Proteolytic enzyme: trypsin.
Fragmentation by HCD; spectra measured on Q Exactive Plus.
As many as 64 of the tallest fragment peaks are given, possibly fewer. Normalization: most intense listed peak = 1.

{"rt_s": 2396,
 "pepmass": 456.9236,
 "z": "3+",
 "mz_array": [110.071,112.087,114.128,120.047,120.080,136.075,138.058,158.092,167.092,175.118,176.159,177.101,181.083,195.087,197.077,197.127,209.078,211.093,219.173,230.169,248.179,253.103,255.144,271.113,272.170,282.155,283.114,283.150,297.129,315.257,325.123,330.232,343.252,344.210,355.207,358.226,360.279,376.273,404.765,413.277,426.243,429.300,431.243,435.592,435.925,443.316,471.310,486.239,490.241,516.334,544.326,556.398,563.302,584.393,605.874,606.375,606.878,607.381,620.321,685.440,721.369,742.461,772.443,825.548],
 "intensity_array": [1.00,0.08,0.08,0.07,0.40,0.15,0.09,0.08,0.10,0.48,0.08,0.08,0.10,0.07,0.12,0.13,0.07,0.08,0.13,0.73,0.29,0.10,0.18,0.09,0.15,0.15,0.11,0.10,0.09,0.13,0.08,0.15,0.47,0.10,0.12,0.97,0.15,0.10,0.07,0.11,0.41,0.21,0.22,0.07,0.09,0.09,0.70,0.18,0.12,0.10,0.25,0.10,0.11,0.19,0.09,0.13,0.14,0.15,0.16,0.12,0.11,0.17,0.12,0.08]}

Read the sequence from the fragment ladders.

Neutral precursor mass: 1367.749 Da, from m/z 456.9236 at charge 3+.

The y series goes from the C-terminus, and its starting value is water plus a proton (19.018):
y1 175.118: +156.100 = R
y2 272.170: +97.052 = P
y4 490.241: +218.071 = a gap that may be A + M(+15.99), or M + S (this step gives no order)
Whole peptide (MH+) minus the last y ion: 878.52 = a stretch of undetermined residues

b ladder (N-terminus first), start = proton (1.007):
b1 343.252: +342.245 = L/I with the terminal +229.16
b2 471.310: +128.058 = Q
b3 584.393: +113.083 = L/I
b4 685.440: +101.047 = T
b5 742.461: +57.021 = G

Across the two ladders, b 742.461 to the complement of y 490.241: 137.06 = H

Putting the steps together: [+229.1629]-LQLTGH[gap 218.071]PR. This is not a full sequence. L stands for leucine or isoleucine, which have the same mass.

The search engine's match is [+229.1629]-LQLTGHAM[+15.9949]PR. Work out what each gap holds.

Gap 218.071 -> AM[+15.9949] (218.073)
The whole peptide comes to 1367.755 Da, against 1367.749 measured.

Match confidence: almost certain
Fragment assignments: immonium H (110.07) | immonium R-17 (112.09) | y1-17 (158.09) | y1 (175.12) | intact tag (230.17) | y2-17 (255.14) | y2 (272.17) | a1 (315.26) | b1 (343.25) | y3-64 (355.21) | y4-64 (426.24) | precursor-64^3+ (435.59) | precursor-64^3+ 13C (435.93) | a2 (443.32) | b2 (471.31) | y4 (490.24) | a3 (556.40) | y5-64 (563.30) | b3 (584.39) | y6-64 (620.32) | b4 (685.44) | y7-64 (721.37) | b5 (742.46)